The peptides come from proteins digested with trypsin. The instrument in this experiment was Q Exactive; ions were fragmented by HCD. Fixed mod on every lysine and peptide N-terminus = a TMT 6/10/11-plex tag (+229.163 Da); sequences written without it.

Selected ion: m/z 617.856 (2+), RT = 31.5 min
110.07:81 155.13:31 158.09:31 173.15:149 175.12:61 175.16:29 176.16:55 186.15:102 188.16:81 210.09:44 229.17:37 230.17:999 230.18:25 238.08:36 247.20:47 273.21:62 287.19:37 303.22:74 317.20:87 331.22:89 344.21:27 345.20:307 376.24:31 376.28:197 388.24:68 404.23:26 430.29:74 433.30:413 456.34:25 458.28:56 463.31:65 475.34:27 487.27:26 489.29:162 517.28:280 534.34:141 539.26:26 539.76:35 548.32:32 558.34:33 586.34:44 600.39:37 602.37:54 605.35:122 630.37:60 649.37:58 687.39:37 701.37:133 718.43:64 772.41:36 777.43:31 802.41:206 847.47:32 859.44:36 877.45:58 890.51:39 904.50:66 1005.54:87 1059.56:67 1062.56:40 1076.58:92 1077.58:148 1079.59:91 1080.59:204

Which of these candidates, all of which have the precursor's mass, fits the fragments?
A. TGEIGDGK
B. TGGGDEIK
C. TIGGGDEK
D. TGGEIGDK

Candidate A. b and y ions that find a matching peak: 14 for A, 6 for B, 5 for C and 8 for D.

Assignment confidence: secure, 99%
What each peak is:
- 230.17: whole tag
- 303.22: a1
- 331.22: b1
- 376.28: y1
- 388.24: b2
- 433.30: y2
- 489.29: a3
- 517.28: b3
- 548.32: y3
- 602.37: a4
- 605.35: y4
- 630.37: b4
- 687.39: b5
- 718.43: y5
- 802.41: b6
- 847.47: y6
- 859.44: b7
- 904.50: y7